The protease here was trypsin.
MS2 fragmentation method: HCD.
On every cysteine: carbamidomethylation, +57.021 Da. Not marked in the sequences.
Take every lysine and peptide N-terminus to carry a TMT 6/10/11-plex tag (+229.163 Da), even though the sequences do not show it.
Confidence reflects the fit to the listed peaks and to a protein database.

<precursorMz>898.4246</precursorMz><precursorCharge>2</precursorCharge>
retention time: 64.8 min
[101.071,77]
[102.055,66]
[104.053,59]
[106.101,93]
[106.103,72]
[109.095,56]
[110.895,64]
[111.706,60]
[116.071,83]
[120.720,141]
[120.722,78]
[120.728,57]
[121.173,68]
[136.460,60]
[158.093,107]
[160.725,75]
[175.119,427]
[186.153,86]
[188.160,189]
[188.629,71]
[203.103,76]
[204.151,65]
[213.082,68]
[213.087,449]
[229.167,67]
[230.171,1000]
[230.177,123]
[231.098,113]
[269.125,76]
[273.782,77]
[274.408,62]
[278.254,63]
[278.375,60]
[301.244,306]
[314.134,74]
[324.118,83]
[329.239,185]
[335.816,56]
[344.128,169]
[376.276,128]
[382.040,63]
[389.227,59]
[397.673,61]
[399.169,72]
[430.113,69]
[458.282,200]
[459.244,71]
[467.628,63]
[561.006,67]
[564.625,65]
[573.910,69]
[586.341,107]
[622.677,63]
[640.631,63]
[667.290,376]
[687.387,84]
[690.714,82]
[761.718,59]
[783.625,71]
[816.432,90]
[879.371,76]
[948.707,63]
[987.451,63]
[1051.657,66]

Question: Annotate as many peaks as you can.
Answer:
y1 175.119
y5 667.290
y7 879.371
b1 329.239
b2 458.282
b3 586.341
b4 687.387
b5 816.432
y1-NH3 158.093
a1 301.244
internal-TPD 314.134
internal-PDM 344.128
immonium Q 101.071
immonium E 102.055
immonium M 104.053
intact tag 230.171

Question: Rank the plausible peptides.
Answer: VEQTETPDMMTER
Probability: 99%
Alternatives: none in contention